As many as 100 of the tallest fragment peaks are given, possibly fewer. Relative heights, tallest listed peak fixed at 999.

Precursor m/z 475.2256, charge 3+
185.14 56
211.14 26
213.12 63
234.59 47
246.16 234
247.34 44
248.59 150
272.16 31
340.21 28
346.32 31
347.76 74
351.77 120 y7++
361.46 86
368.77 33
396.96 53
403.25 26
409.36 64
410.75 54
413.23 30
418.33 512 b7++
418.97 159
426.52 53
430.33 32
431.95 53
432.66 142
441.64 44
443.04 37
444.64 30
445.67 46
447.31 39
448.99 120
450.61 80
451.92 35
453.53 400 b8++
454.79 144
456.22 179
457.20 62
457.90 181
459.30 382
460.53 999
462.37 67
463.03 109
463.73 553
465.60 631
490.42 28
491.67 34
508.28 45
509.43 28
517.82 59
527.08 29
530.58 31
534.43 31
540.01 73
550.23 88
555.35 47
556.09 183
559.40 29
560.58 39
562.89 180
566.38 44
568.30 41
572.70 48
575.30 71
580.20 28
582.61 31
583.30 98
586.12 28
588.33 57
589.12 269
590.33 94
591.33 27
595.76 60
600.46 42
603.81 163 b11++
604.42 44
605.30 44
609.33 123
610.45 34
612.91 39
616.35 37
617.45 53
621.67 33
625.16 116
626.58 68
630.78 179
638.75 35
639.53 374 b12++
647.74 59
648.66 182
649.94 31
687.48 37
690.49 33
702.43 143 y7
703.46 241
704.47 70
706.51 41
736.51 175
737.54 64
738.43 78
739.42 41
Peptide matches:
1. (+57.02)-DYEAEGIAKDGAK [0.60]
2. D(+57.02)YEAEGIAKDGAK [0.15]
3. DYE(+57.02)AEGIAKDGAK [0.05]
Protein: Methylcrotonoyl-CoA carboxylase beta chain, mitochondrial (Mccc2, Q3ULD5)
Organism: Mus musculus

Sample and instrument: The sample originates from Mus musculus. The proteins were cleaved with trypsin. Spectra were recorded on LTQ Orbitrap Elite using CID fragmentation. Low-resolution MS/MS; allow 0.5 m/z on fragment masses.